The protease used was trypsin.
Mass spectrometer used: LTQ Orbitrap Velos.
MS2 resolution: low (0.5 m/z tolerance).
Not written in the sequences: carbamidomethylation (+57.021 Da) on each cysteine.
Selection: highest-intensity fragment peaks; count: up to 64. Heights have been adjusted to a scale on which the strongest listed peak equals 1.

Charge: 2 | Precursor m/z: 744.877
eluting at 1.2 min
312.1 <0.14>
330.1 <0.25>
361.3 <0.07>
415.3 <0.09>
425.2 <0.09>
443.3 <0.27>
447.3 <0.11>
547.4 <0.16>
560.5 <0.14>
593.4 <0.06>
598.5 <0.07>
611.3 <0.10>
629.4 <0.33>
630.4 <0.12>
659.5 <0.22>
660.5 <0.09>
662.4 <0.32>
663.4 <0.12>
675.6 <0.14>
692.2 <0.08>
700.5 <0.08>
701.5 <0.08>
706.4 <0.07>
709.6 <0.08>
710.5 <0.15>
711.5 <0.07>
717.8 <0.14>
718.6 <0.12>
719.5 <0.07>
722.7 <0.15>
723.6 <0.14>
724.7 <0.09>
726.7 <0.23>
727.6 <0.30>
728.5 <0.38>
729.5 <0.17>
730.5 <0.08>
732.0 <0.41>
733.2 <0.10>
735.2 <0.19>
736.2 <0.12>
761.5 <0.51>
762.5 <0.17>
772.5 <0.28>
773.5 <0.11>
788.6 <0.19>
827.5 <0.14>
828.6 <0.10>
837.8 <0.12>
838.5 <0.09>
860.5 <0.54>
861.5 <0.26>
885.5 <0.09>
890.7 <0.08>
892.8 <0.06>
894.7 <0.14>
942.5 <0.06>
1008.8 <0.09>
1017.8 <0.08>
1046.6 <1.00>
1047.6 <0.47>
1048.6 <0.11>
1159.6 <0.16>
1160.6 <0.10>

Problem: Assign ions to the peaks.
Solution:
b3-H2O	312.1
b3	330.1
y3	361.3
a4	415.3
b4-H2O	425.2
b4	443.3
y5	547.4
b5-H2O	611.3
b5	629.4
b5 M+1	630.4
y12^2+	659.5
y6	662.4
y6 M+1	663.4
b6-H2O	710.5
b6-H2O M+1	711.5
b6	728.5
b6 M+1	729.5
y7	761.5
y7 M+1	762.5
b7	827.5
b7 M+1	828.6
y8	860.5
y8 M+1	861.5
b8	942.5
y9	1046.6
y9 M+1	1047.6
y10	1159.6
y10 M+1	1160.6

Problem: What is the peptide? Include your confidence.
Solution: (+42.01)-ESAIWVVDGETIK (confidence 0.85)